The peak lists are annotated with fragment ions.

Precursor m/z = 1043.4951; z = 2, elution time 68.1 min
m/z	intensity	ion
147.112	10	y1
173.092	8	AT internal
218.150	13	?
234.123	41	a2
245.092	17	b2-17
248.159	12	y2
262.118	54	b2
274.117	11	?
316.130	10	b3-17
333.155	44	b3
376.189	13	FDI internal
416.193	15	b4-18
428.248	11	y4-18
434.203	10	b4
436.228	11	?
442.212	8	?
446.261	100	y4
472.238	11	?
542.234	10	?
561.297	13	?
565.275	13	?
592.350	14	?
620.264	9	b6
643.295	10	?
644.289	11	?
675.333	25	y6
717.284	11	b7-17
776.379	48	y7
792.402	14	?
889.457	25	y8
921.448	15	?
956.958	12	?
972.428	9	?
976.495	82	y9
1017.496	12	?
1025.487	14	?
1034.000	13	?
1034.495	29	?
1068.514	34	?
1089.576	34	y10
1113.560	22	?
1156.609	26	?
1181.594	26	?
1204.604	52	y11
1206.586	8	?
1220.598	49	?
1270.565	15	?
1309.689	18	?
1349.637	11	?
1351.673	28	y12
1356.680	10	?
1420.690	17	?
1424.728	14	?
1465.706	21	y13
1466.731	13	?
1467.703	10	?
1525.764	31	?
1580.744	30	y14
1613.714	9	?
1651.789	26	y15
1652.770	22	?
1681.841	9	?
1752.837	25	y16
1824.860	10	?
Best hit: NFATADNFDISLTNDPTTK picked at isotope +1
Conf.: high
Close rivals: nothing close
Modified residues: none; Molecular formula: C90H137N23O34; Calculated monoisotopic mass: 2083.9698 Da; Intensity explained: 56%; Cleavages seen: 15 of 18

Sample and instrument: The sample is from Segatella baroniae B14. Conditions of this sample: strain: B14; material: cells; medium: M2-B. Digestion was done with trypsin. MS instrument: Q Exactive HF | fragmentation: HCD.